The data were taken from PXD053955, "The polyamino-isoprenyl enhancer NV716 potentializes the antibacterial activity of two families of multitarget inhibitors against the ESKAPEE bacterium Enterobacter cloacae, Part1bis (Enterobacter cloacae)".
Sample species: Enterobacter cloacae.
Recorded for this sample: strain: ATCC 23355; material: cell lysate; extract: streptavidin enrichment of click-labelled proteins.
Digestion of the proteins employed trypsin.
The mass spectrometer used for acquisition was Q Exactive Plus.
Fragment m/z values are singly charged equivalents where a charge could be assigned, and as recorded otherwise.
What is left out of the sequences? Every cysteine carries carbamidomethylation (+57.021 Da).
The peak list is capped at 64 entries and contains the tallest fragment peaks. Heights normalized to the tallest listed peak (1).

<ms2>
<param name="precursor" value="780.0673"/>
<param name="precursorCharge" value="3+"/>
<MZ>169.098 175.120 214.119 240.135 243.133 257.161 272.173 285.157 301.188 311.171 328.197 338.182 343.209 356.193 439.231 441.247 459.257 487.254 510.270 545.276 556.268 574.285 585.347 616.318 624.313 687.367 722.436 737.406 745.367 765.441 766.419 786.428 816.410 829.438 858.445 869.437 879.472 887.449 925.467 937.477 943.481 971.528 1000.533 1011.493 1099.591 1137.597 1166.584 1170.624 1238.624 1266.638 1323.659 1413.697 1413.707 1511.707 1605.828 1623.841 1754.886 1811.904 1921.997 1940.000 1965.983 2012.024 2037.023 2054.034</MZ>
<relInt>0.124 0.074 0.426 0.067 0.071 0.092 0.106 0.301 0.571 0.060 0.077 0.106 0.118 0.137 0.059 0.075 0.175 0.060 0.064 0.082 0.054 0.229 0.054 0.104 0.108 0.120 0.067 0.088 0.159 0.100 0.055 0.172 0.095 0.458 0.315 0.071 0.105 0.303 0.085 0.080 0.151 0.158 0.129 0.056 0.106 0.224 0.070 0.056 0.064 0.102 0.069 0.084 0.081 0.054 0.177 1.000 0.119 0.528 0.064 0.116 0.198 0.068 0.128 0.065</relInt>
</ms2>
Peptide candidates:
1. AAAAAK[Formyl]GM[Oxidation]PLFEHIAELNGTPGK (very low, 35%)
Neutral mass: 2337.180 Da
Fragment assignments: 301.188 (y3); 214.119 (b3); 285.157 (b4); 1965.983 (y18-NH3); 1605.828 (y15-NH3); 459.257 (y5); 356.193 (b5); 2037.023 (y19-NH3); 624.313 (PLFEH internal); 338.182 (b5-H2O); 257.161 (a4); 328.197 (a5); 441.247 (y5-H2O); 869.437 (y9-NH3); 2054.034 (y19); 487.254 (PLFE internal); 556.268 (y6-NH3)